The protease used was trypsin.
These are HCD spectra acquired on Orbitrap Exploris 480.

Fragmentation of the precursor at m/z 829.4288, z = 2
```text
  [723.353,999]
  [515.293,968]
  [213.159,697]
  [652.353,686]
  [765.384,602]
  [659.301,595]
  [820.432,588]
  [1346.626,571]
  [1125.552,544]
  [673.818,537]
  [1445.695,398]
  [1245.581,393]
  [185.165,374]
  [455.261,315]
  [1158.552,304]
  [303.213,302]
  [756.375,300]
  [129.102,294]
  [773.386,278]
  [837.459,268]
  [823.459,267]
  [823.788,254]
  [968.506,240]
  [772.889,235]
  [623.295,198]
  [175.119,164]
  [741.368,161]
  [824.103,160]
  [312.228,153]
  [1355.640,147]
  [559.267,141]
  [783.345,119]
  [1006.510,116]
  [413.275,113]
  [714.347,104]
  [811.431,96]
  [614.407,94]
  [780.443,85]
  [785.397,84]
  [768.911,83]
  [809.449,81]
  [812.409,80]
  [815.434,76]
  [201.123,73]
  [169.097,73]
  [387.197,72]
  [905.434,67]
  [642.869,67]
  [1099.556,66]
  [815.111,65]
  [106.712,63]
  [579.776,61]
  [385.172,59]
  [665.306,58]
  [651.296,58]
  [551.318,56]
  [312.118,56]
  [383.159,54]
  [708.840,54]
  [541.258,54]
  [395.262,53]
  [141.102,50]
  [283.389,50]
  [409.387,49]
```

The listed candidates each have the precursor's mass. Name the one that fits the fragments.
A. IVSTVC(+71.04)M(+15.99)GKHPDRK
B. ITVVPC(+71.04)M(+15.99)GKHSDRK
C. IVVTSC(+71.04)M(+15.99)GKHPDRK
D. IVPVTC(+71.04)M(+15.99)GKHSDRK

Select C (IVVTSC(+71.04)M(+15.99)GKHPDRK).

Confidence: good, 90%
Interpreted peaks:
129.102 → y1-H2O
185.165 → a2
201.123 → int(VT)
213.159 → b2
303.213 → y2
312.228 → b3
395.262 → b4-H2O
413.275 → b4
515.293 → y4
579.776 → y9^2
623.295 → y10^2
652.353 → y5
665.306 → y11-NH3^2
673.818 → y11^2
714.347 → y12-H2O^2
723.353 → y12^2
756.375 → b13^2
772.889 → y13^2
773.386 → y13^2 isotope
780.443 → y6
820.432 → parent-H2O^2
837.459 → y7
1006.510 → b9
1125.552 → b10-H2O
1158.552 → y9
1245.581 → y10
1346.626 → y11
1355.640 → b12
1445.695 → y12